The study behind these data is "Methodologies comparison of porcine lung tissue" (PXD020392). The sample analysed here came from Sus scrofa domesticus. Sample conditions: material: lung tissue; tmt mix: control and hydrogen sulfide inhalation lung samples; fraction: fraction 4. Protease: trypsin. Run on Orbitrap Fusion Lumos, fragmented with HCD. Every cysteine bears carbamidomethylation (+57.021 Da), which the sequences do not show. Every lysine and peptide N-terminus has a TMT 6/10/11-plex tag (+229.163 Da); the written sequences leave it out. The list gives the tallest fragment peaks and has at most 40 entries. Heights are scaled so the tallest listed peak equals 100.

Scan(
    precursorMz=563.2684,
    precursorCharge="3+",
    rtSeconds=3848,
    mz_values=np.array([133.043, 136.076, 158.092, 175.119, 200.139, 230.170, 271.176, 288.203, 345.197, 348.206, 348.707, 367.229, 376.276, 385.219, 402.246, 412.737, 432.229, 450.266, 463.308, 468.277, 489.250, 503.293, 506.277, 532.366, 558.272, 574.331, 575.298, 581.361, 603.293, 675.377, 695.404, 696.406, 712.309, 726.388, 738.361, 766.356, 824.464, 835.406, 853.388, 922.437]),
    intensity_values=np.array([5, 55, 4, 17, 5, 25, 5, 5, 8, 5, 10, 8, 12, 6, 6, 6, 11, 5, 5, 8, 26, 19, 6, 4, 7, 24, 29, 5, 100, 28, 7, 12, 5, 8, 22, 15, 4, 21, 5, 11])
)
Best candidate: DSGNYSCTATNIR (firm)
Modifications: only the fixed ones
Theoretical neutral mass: 1686.7834 Da
Intensity explained: 78%
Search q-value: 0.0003
Neutral mass: 1686.783 Da
Order not fixed by the main ion series: none
Interpreted peaks: 175.119 [y1], 288.203 [y2], 402.246 [y3], 503.293 [y4], 574.331 [y5], 675.377 [y6], 835.406 [y7], 922.437 [y8], 345.197 [b1], 432.229 [b2], 489.250 [b3], 603.293 [b4], 766.356 [b5], 853.388 [b6], 158.092 [y1-17], 271.176 [y2-17], 385.219 [y3-17], 575.298 [a4], 738.361 [a5], 133.043 [imm(C(cam))], 136.076 [imm(Y)], 230.170 [tag ion]